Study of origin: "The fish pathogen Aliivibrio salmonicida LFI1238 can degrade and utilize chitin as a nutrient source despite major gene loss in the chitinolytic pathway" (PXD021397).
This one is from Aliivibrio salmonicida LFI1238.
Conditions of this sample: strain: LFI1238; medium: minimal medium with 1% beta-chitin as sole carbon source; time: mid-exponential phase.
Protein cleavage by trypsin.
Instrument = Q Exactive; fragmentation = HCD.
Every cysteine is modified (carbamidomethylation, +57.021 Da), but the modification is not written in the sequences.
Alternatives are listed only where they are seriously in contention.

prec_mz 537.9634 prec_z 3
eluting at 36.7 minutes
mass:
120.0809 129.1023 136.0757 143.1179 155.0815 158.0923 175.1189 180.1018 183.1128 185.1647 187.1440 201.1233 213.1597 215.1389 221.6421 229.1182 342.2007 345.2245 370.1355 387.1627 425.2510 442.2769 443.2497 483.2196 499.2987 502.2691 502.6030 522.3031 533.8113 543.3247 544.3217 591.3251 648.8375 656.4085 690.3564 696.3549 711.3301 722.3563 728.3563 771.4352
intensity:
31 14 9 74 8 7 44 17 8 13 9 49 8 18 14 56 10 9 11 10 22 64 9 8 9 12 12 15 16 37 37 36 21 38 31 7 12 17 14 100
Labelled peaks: 175.1189 is y1; 345.2245 is y3; 442.2769 is y4; 221.6421 is y4 2+; 543.3247 is y5; 656.4085 is y6; 771.4352 is y7; 229.1182 is b2; 342.2007 is b3; 443.2497 is b4; 728.3563 is b7; 158.0923 is y1-NH3; 425.2510 is y4-NH3; 711.3301 is b7-NH3; 201.1233 is a2; 155.0815 is internal-PG; 187.1440 is internal-IT-CO; 215.1389 is internal-IT; 387.1627 is internal-TGNN
Putative peptide: VEITGNNIDITPGIR
Estimated probability: 0.99
Modifications: none; Explained intensity: 57%; Bonds covered: 10 of 14; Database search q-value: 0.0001